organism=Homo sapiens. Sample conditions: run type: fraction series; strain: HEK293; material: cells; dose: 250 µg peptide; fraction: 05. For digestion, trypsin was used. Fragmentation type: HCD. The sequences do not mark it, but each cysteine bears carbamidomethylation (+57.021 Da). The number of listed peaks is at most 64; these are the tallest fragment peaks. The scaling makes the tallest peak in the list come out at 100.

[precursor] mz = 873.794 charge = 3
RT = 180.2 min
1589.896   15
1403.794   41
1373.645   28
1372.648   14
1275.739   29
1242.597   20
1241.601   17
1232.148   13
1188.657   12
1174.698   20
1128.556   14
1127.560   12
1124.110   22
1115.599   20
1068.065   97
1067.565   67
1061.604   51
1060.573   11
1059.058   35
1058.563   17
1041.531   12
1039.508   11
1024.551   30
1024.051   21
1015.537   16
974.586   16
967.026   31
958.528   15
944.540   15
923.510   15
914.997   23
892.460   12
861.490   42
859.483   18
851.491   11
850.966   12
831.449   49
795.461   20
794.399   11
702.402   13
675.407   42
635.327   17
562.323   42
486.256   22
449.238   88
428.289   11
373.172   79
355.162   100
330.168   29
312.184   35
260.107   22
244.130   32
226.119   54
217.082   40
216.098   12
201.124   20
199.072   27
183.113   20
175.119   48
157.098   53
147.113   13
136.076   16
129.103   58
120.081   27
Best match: (carb)-LSELSNSQQSVQTLSLWLIHHR [0.99]
Mods: carbamylation on the N-terminus
Elemental formula: C114H183N35O36
Explained intensity: 76%
Backbone bonds with an ion: 18 of 21
Observed mass: 2618.360 Da
Assignments:
y1+	175.119
y3+	449.238
y4+	562.323
y5+	675.407
y6+	861.490
y8+	1061.604
y9+	1174.698
y10+	1275.739
y11+	1403.794
y11++	702.402
y13+	1589.896
y14++	859.483
y15++	923.510
y16++	967.026
y17++	1024.051
y18++	1067.565
y19++	1124.110
y21++	1232.148
b1+	157.098
b2+	244.130
b3+	373.172
b4+	486.256
y14-NH3++	850.966
y15-NH3++	914.997
y17-NH3++	1015.537
y18-H2O++	1058.563
y18-NH3++	1059.058
y19-NH3++	1115.599
b2-H2O+	226.119
b3-H2O+	355.162
a1+	129.103
internal LS-H2O	183.113
internal SE-H2O	199.072
internal LS	201.124
internal SQ	216.098
internal SE	217.082
internal SEL	330.168
y17++ iso1	1024.551
y18++ iso1	1068.065